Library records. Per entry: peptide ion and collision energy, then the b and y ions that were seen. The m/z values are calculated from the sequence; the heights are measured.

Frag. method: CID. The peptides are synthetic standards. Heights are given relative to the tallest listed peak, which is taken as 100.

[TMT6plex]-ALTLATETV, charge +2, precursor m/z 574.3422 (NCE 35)
219.1339, int 8 <y2>
301.2073, int 1 <b1>
348.1765, int 2 <y3>
414.2914, int 1 <b2>
449.2242, int 4 <y4>
515.3391, int 100 <b3>
520.2613, int 3 <y5>
628.4232, int 3 <b4>
633.3454, int 2 <y6>
699.4603, int 7 <b5>
800.5079, int 6 <b6>
929.5505, int 22 <b7>

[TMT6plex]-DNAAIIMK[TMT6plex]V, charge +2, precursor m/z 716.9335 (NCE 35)
345.1971, int 23 <b1>
459.2401, int 21 <b2>
475.3441, int 28 <y2>
530.2772, int 30 <b3>
601.3143, int 100 <b4>
606.3846, int 49 <y3>
658.3940, int 72 <b8++>
719.4687, int 5 <y4>
827.4824, int 43 <b6>
832.5527, int 37 <y5>
903.5899, int 34 <y6>
958.5229, int 18 <b7>
974.6270, int 17 <y7>
1088.6699, int 24 <y8>

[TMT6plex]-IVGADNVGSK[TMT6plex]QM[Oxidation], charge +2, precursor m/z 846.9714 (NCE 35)
343.2543, int 24 <b1>
442.3227, int 23 <b2>
499.3441, int 12 <b3>
570.3813, int 14 <b4>
651.3697, int 5 <y3>
685.4082, int 100 <b5>
700.4191, int 36 <b10++>
738.4017, int 8 <y4>
764.4484, int 98 <b11++>
795.4232, int 23 <y5>
799.4511, int 18 <b6>
894.4916, int 6 <y6>
898.5195, int 25 <b7>
955.5410, int 3 <b8>
1008.5345, int 48 <y7>
1042.5730, int 8 <b9>
1123.5615, int 11 <y8>
1251.6201, int 19 <y10>
1350.6885, int 24 <y11>
1399.8309, int 3 <b10>

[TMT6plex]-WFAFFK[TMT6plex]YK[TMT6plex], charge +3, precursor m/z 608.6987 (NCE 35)
188.6415, int 2 <y1++>
376.2757, int 15 <y1>
416.2495, int 19 <b1>
448.8021, int 9 <y3++>
522.3363, int 19 <y4++>
539.3391, int 24 <y2>
563.3179, int 16 <b2>
595.8705, int 27 <y5++>
631.3891, int 34 <y6++>
634.3550, int 12 <b3>
643.3785, int 24 <b6++>
704.9233, int 100 <y7++>
724.9102, int 13 <b7++>
781.4235, int 10 <b4>
896.5970, int 4 <y3>
928.4919, int 5 <b5>
1043.6654, int 5 <y4>
1190.7338, int 3 <y5>
1261.7709, int 2 <y6>

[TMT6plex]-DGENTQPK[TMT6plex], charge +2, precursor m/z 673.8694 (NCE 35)
345.1971, int 19 <b1>
376.2757, int 12 <y1>
402.2186, int 4 <b2>
473.3285, int 100 <y2>
501.7745, int 1 <y7++>
531.2612, int 20 <b3>
601.3871, int 6 <y3>
645.3041, int 20 <b4>
702.4348, int 16 <y4>
746.3518, int 14 <b5>
816.4777, int 21 <y5>
874.4104, int 63 <b6>
945.5203, int 3 <y6>
971.4631, int 2 <b7>
1002.5417, int 22 <y7>

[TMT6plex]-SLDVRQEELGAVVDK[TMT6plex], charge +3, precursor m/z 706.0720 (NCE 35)
317.2022, int 3 <b1>
376.2757, int 27 <y1>
400.7450, int 3 <b5++>
430.2863, int 3 <b2>
491.3027, int 8 <y2>
529.2956, int 6 <b7++>
545.3132, int 97 <b3>
590.3711, int 14 <y3>
593.8169, int 6 <b8++>
594.8373, int 6 <y9++>
644.3817, int 3 <b4>
650.3589, int 3 <b9++>
678.8697, int 8 <b10++>
689.4395, int 6 <y4>
714.3882, int 14 <b11++>
760.4766, int 3 <y5>
763.9224, int 9 <b12++>
786.4514, int 100 <y12++>
813.4567, int 9 <b13++>
817.4981, int 8 <y6>
870.9701, int 39 <b14++>
900.5068, int 2 <y14++>
930.5822, int 6 <y7>
1059.6248, int 3 <y8>

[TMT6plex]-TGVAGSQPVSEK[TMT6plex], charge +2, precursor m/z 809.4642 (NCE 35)
331.2179, int 10 <b1>
376.2757, int 28 <y1>
388.2393, int 20 <b2>
487.3078, int 41 <b3>
505.3183, int 13 <y2>
530.7955, int 4 <y8++>
558.3448, int 35 <b4>
566.3140, int 1 <y9++>
592.3503, int 39 <y3>
615.3663, int 15 <b5>
644.3589, int 2 <y11++>
691.4188, int 5 <y4>
702.3984, int 23 <b6>
788.4716, int 100 <y5>
830.4570, int 57 <b7>
916.5301, int 9 <y6>
927.5097, int 3 <b8>
1003.5621, int 12 <y7>
1026.5781, int 26 <b9>
1060.5836, int 38 <y8>
1113.6101, int 8 <b10>
1131.6207, int 43 <y9>
1230.6891, int 4 <y10>
1242.6527, int 22 <b11>
1287.7106, int 18 <y11>

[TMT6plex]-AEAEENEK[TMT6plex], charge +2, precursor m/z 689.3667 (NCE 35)
301.2073, int 25 <b1>
376.2757, int 100 <y1>
430.2499, int 72 <b2>
439.2269, int 6 <y5++>
474.7454, int 31 <y6++>
501.2870, int 34 <b3>
505.3183, int 31 <y2>
619.3613, int 72 <y3>
630.3297, int 75 <b4>
748.4039, int 44 <y4>
759.3722, int 56 <b5>
873.4152, int 19 <b6>
877.4465, int 31 <y5>
948.4836, int 59 <y6>
1002.4578, int 53 <b7>
1077.5261, int 38 <y7>

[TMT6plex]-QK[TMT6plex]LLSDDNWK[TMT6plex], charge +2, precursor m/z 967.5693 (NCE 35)
358.2288, int 3 <b1>
376.2757, int 16 <y1>
562.3550, int 12 <y2>
572.3605, int 5 <b6++>
629.8740, int 6 <b7++>
676.3979, int 99 <y3>
686.8954, int 4 <b8++>
715.4867, int 20 <b2>
779.9351, int 5 <b9++>
788.9586, int 11 <y9++>
791.4249, int 61 <y4>
828.5707, int 19 <b3>
906.4518, int 9 <y5>
941.6548, int 22 <b4>
993.4839, int 21 <y6>
1028.6869, int 7 <b5>
1106.5680, int 19 <y7>
1143.7137, int 69 <b6>
1219.6520, int 15 <y8>
1258.7407, int 100 <b7>
1372.7837, int 12 <b8>
1558.8629, int 14 <b9>
1576.9099, int 14 <y9>

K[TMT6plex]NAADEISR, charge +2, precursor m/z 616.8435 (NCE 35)
175.1190, int 4 <y1>
262.1510, int 1 <y2>
365.2083, int 2 <b5++>
375.2350, int 24 <y3>
381.1931, int 2 <y7++>
429.7296, int 5 <b6++>
438.2145, int 2 <y8++>
472.3081, int 8 <b2>
486.2716, int 14 <b7++>
504.2776, int 100 <y4>
529.7876, int 21 <b8++>
543.3452, int 13 <b3>
614.3823, int 1 <b4>
690.3417, int 2 <y6>
729.4092, int 97 <b5>
761.3788, int 4 <y7>
858.4518, int 50 <b6>
875.4218, int 4 <y8>
971.5359, int 17 <b7>
1058.5680, int 13 <b8>

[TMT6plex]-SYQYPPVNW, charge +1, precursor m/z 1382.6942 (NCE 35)
480.2656, int 7 <b2>
515.2612, int 2 <y4>
608.3242, int 43 <b3>
612.3140, int 59 <y5>
771.3875, int 100 <b4>
775.3774, int 7 <y6>
868.4402, int 9 <b5>
965.4930, int 2 <b6>
1064.5614, int 43 <b7>
1066.4993, int 2 <y8>
1178.6044, int 63 <b8>

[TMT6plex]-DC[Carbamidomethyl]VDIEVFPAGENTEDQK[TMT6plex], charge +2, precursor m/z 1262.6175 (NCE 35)
376.2757, int 3 <y1>
504.3343, int 29 <y2>
505.2278, int 15 <b2>
604.2962, int 7 <b3>
619.3613, int 8 <y3>
719.3232, int 70 <b4>
748.4039, int 2 <y4>
832.4072, int 22 <b5>
849.4515, int 7 <y5>
961.4498, int 61 <b6>
963.4944, int 22 <y6>
1060.5182, int 67 <b7>
1090.5226, int 2 <y17++>
1092.5371, int 2 <y7>
1149.5585, int 16 <y8>
1207.5867, int 81 <b8>
1220.5956, int 7 <y9>
1304.6394, int 3 <b9>
1317.6484, int 100 <y10>
1375.6765, int 7 <b10>
1432.6980, int 1 <b11>
1464.7168, int 43 <y11>
1561.7406, int 5 <b12>
1563.7853, int 17 <y12>
1675.7834, int 4 <b13>
1692.8278, int 11 <y13>
1805.9119, int 18 <y14>
1905.8738, int 3 <b15>
1920.9388, int 4 <y15>

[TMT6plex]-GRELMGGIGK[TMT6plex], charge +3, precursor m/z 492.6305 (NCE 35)
222.1500, int 4 <b2++>
273.6943, int 2 <y3++>
287.1917, int 9 <b1>
330.7157, int 1 <y5++>
343.2133, int 4 <b4++>
376.2757, int 6 <y1>
408.7336, int 6 <b5++>
433.2972, int 48 <y2>
437.2443, int 7 <b6++>
443.2928, int 2 <b2>
452.7780, int 1 <y7++>
465.7551, int 12 <b7++>
522.2971, int 9 <b8++>
546.3813, int 6 <y3>
550.8078, int 5 <b9++>
572.3354, int 1 <b3>
603.4027, int 7 <y4>
660.4242, int 100 <y5>
791.4647, int 3 <y6>
904.5488, int 2 <y7>
930.5029, int 1 <b7>